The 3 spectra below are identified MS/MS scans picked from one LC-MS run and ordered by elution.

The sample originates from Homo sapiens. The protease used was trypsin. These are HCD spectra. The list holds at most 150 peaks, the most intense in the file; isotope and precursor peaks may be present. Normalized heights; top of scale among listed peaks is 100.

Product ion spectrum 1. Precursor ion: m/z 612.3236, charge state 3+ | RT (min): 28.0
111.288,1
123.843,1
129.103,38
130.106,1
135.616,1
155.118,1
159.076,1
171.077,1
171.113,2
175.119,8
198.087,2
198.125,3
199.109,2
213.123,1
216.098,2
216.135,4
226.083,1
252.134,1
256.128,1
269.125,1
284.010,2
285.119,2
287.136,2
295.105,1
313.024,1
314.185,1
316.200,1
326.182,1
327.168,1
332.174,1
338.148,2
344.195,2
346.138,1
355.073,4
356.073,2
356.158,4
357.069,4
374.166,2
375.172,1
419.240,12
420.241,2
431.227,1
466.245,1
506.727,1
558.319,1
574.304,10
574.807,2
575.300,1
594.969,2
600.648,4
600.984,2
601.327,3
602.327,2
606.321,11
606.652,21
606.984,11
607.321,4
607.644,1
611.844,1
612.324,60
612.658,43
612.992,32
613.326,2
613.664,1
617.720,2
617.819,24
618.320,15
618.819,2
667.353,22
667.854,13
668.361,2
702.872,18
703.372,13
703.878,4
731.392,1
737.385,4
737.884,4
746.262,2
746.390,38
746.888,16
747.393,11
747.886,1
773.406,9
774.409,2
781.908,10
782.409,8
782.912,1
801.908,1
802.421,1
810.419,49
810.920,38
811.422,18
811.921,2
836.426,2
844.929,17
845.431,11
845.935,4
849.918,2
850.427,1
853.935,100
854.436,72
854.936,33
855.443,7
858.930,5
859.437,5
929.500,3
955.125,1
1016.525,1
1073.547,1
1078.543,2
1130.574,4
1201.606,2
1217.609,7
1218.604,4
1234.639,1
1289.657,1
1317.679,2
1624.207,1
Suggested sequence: KSGASAVSGGSGVSQRPFR
Confidence in the match: 99%
PTMs: none
Theoretical neutral mass: 1833.9446 Da
Explained intensity: 88%
Marked peaks:
- internal AS, 159.076
- internal AV, 171.113
- y1, 175.119
- internal SQ-18, 198.087
- b2-18, 198.125
- b2-17, 199.109
- internal SQ, 216.098
- b2, 216.135
- b3-17, 256.128
- internal GASA, 287.136
- a4, 316.200
- b4-18, 326.182
- b4-17, 327.168
- b4, 344.195
- y3, 419.240
- y3 isotope, 420.241
- b5, 431.227
- y4-17, 558.319
- y11(2+), 574.304
- y11(2+) isotope, 574.807
- b7, 601.327
- b7 isotope, 602.327
- parent-18(3+), 606.321
- parent-17(3+), 606.652
- parent-17(3+) isotope, 606.984
- parent-17(3+) 2nd isotope, 607.321
- parent(3+), 612.324
- parent(3+) isotope, 612.658
- parent(3+) 2nd isotope, 612.992
- parent(3+) 3rd isotope, 613.326
- y12(2+), 617.819
- y12(2+) isotope, 618.320
- y12(2+) 2nd isotope, 618.819
- y13(2+), 667.353
- y13(2+) isotope, 667.854
- y13(2+) 2nd isotope, 668.361
- y14(2+), 702.872
- y14(2+) isotope, 703.372
- y14(2+) 2nd isotope, 703.878
- y15-18(2+), 737.385
- y15-18(2+) isotope, 737.884
- y15(2+), 746.390
- y15(2+) isotope, 746.888
- y15(2+) 2nd isotope, 747.393
- y6-17, 773.406
- y6-17 isotope, 774.409
- y16(2+), 781.908
- y16(2+) isotope, 782.409
- y16(2+) 2nd isotope, 782.912
- y17-17(2+), 801.908
- y17(2+), 810.419
- y17(2+) isotope, 810.920
- y17(2+) 2nd isotope, 811.422
- y17(2+) 3rd isotope, 811.921
- y18-18(2+), 844.929
- y18-18(2+) isotope, 845.431
- y18-18(2+) 2nd isotope, 845.935
- y18(2+), 853.935
- y18(2+) isotope, 854.436
- y18(2+) 2nd isotope, 854.936
- y18(2+) 3rd isotope, 855.443
- y8-17, 929.500
- y9-17, 1016.525
- y10-17, 1073.547
- y11-17, 1130.574
- y12-17, 1217.609
- y12-17 isotope, 1218.604
- y12, 1234.639

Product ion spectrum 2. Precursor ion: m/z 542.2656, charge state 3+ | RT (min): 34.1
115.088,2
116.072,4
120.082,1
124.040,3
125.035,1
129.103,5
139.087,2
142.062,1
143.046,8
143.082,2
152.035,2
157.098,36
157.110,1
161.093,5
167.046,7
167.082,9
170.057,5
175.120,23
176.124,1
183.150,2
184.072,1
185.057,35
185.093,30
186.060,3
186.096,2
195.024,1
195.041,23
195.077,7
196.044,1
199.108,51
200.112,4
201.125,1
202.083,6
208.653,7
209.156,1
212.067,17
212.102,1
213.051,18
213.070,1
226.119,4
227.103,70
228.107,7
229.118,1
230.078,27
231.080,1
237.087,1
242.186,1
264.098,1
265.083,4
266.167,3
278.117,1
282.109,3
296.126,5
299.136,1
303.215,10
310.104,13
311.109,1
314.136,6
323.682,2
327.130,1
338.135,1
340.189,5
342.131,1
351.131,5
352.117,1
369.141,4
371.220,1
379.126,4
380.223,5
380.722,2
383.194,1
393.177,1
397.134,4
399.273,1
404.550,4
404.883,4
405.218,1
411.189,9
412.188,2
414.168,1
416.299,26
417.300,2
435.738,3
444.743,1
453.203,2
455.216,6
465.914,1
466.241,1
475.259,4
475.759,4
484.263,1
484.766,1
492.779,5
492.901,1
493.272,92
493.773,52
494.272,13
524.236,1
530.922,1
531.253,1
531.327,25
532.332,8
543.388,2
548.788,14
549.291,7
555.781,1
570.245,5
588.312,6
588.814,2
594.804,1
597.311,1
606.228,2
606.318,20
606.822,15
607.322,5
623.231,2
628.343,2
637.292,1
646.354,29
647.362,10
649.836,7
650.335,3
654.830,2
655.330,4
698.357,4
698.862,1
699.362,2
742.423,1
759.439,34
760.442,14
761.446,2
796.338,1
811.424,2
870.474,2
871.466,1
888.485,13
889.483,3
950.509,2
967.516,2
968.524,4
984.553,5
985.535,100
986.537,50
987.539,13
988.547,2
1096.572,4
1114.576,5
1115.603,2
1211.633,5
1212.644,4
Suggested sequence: DNPSPEPQ(+0.98)LDDIKR
Confidence in the match: 99%
PTMs: deamidation on Q8
Theoretical neutral mass: 1623.7740 Da
Explained intensity: 82%
Marked peaks:
- internal PS-28, 157.098
- y1-18, 157.110
- internal PS-18, 167.082
- y1, 175.120
- y1 isotope, 176.124
- internal PS, 185.093
- internal PS isotope, 186.096
- internal PE-28, 199.108
- internal PE-28 isotope, 200.112
- internal LD-28, 201.125
- a2, 202.083
- y3(2+), 208.653
- y3(2+) isotope, 209.156
- b2-18, 212.067
- internal NP, 212.102
- b2-17, 213.051
- b2-18 isotope, 213.070
- internal PE, 227.103
- internal PE isotope, 228.107
- internal LD, 229.118
- b2, 230.078
- b2 isotope, 231.080
- internal IK, 242.186
- y4(2+), 266.167
- internal SPE-18, 296.126
- a3, 299.136
- y2, 303.215
- b3-17, 310.104
- b3-17 isotope, 311.109
- internal SPE, 314.136
- y5(2+), 323.682
- b3, 327.130
- internal PQ(+0.98)L, 340.189
- y6-18(2+), 371.220
- y6(2+), 380.223
- y6(2+) isotope, 380.722
- b4-17, 397.134
- y3-17, 399.273
- internal PSPE, 411.189
- internal PSPE isotope, 412.188
- b4, 414.168
- y3, 416.299
- y3 isotope, 417.300
- y7-18(2+), 435.738
- y7(2+), 444.743
- internal PEPQ(+0.98), 453.203
- internal PQ(+0.98)LD, 455.216
- y12(3+), 465.914
- y8-18(2+), 484.263
- y8-18(2+) isotope, 484.766
- y8(2+), 493.272
- y8(2+) isotope, 493.773
- y8(2+) 2nd isotope, 494.272
- y4, 531.327
- y4 isotope, 532.332
- y9-18(2+), 548.788
- y9-18(2+) isotope, 549.291
- internal PQ(+0.98)LDD, 570.245
- y10-18(2+), 597.311
- y10(2+), 606.318
- y10(2+) isotope, 606.822
- y10(2+) 2nd isotope, 607.322
- b6-17, 623.231
- y5-18, 628.343
- y5, 646.354
- y5 isotope, 647.362
- y11(2+), 649.836
- y11(2+) isotope, 650.335
- y12(2+), 698.357
- y12(2+) isotope, 698.862
- y12(2+) 2nd isotope, 699.362
- y6, 759.439
- y6 isotope, 760.442
- y6 2nd isotope, 761.446
- y7-18, 870.474
- y7, 888.485
- y7 isotope, 889.483
- y8-18, 967.516
- y8, 985.535
- y8 isotope, 986.537
- y8 2nd isotope, 987.539
- y8 3rd isotope, 988.547
- y9-18, 1096.572
- y9, 1114.576
- y10, 1211.633
- y10 isotope, 1212.644

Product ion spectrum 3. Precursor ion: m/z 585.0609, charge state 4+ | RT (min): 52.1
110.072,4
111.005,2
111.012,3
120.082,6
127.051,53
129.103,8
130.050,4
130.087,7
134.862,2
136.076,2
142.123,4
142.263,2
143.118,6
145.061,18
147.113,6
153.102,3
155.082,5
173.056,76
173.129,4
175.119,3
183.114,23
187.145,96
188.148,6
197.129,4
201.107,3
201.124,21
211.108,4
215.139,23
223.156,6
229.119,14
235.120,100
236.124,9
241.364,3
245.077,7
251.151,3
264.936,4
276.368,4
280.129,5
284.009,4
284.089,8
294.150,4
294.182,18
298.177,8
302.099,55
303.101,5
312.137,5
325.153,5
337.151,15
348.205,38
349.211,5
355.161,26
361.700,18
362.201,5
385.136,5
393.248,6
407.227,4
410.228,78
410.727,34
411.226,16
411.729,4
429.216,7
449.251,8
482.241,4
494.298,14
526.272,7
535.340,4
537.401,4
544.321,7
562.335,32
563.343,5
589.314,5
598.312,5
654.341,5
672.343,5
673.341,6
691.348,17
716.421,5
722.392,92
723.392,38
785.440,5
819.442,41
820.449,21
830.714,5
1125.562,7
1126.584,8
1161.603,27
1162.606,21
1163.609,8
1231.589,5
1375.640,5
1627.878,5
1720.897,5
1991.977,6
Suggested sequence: GDEVTITLPHIPGSTPPMTVFK
Confidence in the match: 90%
PTMs: none
Theoretical neutral mass: 2336.2086 Da
Explained intensity: 76%
Marked peaks:
- immonium H, 110.072
- immonium F, 120.082
- y1-18, 129.103
- y1-17, 130.087
- a2, 145.061
- y1, 147.113
- internal PG, 155.082
- b2, 173.056
- internal VT-28, 173.129
- internal VT-18, 183.114
- internal TI-28, 187.145
- internal TI-28 isotope, 188.148
- y3(2+), 197.129
- internal VT, 201.124
- internal EV-18, 211.108
- internal TI, 215.139
- internal HI-28, 223.156
- internal EV, 229.119
- internal PH, 235.120
- internal PH isotope, 236.124
- internal DE, 245.077
- internal HI, 251.151
- b3-18, 284.089
- y2, 294.182
- b3, 302.099
- b3 isotope, 303.101
- internal LPH, 348.205
- internal LPH isotope, 349.211
- y6(2+), 361.700
- y6(2+) isotope, 362.201
- y3, 393.248
- y7(2+), 410.228
- y7(2+) isotope, 410.727
- y7(2+) 2nd isotope, 411.226
- y7(2+) 3rd isotope, 411.729
- internal PMTV, 429.216
- internal TLPH, 449.251
- y4, 494.298
- internal PPMTV, 526.272
- internal PHIPGS, 589.314
- internal PPMTVF, 673.341
- y6, 722.392
- y6 isotope, 723.392
- y7, 819.442
- y7 isotope, 820.449
- y11, 1161.603
- y11 isotope, 1162.606
- y11 2nd isotope, 1163.609